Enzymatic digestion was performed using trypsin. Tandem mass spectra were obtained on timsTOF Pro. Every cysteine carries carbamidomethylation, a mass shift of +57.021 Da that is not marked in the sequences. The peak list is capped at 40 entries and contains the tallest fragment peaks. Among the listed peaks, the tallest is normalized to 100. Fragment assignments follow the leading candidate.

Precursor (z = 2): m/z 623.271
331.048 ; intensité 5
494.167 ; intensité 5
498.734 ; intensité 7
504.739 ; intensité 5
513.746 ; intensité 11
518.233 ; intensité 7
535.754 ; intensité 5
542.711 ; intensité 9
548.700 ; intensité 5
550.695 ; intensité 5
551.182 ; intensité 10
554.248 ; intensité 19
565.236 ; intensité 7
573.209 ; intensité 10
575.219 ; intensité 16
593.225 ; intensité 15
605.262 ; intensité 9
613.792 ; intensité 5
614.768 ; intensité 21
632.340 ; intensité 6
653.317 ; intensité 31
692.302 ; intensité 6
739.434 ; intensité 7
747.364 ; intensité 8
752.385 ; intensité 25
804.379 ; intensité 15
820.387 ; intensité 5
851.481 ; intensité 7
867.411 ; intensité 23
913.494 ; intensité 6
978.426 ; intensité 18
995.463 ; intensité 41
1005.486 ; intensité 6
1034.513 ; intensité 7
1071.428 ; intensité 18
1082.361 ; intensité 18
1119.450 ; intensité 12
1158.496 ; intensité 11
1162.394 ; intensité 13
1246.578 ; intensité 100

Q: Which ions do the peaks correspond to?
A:
554.248,y4
653.317,y5 +V
752.385,y6 +V
867.411,y7 +D
995.463,y8 +Q
1158.496,y9 +M(+31.99)
593.225,b5
575.219,b5-H2O

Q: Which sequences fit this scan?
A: SM(+31.99)QDVVEDYK 90%

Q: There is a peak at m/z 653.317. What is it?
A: The ion y5 gives the peak at m/z 653.317; it corresponds to the last 5 residues (VEDYK), charge 1+.